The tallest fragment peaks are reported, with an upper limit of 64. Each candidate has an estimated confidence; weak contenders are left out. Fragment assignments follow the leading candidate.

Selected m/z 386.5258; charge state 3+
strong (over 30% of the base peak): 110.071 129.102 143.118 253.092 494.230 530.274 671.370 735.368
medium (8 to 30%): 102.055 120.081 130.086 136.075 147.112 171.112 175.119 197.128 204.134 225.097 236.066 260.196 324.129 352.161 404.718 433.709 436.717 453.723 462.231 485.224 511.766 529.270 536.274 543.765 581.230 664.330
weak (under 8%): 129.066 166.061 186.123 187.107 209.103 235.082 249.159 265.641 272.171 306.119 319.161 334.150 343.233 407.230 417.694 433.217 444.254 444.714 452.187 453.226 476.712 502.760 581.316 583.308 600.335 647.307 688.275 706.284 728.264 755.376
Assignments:
147.112 y1 +K
260.196 y2 +L
407.230 y3 +M[+15.9949]
536.274 y4 +E
664.330 y5 +Q
735.368 y6 +A
436.717 y7^2+ +H
543.765 y9^2+ +VD
171.112 b2 +AV
494.230 b5 +DHA
129.102 y1-H2O
130.086 y1-NH3
343.233 y3-CH4SO
600.335 y5-CH4SO
647.307 y5-NH3
671.370 y6-CH4SO
404.718 y7-CH4SO^2+
485.224 y8-H2O^2+
511.766 y9-CH4SO^2+
143.118 a2
324.129 int. DHA
352.161 int. VDH
452.187 int. DHAQ
102.055 imm E
110.071 imm H
Top hit: AVDHAQEM[+15.9949]LK [0.99]
Modifications: oxidation on M8; Molecular formula: C48H80N14O17S; Mass error: +0.8 ppm; Explained intensity: 58%; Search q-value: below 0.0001; Neutral mass: 1156.556 Da

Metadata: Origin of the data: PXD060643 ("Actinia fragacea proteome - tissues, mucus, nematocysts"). This one is from Actinia fragacea. Sample details: material: nematocysts; extract: SDT buffer protein extract, trypsin digest. The proteins had been digested by trypsin. The mass spectrometer used for acquisition was Q Exactive HF.